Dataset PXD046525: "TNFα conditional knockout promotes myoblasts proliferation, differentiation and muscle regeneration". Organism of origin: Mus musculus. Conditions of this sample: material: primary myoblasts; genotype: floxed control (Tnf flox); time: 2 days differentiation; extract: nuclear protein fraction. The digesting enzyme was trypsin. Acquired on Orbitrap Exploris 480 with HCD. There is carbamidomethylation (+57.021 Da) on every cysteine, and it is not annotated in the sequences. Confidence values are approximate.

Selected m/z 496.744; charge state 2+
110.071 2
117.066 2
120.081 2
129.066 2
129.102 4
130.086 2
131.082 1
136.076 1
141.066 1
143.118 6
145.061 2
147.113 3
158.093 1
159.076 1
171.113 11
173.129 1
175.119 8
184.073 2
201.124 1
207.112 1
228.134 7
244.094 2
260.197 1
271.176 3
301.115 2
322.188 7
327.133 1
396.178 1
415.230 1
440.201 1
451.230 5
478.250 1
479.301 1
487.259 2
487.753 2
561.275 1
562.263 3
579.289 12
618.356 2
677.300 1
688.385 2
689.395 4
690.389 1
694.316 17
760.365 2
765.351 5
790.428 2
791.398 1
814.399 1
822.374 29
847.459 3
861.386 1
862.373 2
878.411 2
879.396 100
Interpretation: IGGADQEFR
Chance of being right: 0.99
PTMs: none
Calculated monoisotopic mass: 991.4723 Da
Intensity explained: 78%
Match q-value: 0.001
Protein match: Collagen alpha-2(I) chain (Col1a2, Q01149)
Residues: 1355-1363
Neutral mass: 991.473 Da
Order not fixed by the main ion series: none
Ion assignments:
| m/z | ion |
|---|---|
| 120.081 | immonium F |
| 129.066 | internal GA |
| 143.118 | a2+ |
| 158.093 | y1-NH3+ |
| 171.113 | b2+ |
| 175.119 | y1+ |
| 228.134 | b3+ |
| 244.094 | internal DQ |
| 301.115 | internal GGAD |
| 322.188 | y2+ |
| 440.201 | y8++ |
| 451.230 | y3+ |
| 561.275 | y4-H2O+ |
| 562.263 | y4-NH3+ |
| 579.289 | y4+ |
| 694.316 | y5+ |
| 765.351 | y6+ |
| 822.374 | y7+ |
| 861.386 | y8-H2O+ |
| 862.373 | y8-NH3+ |
| 879.396 | y8+ |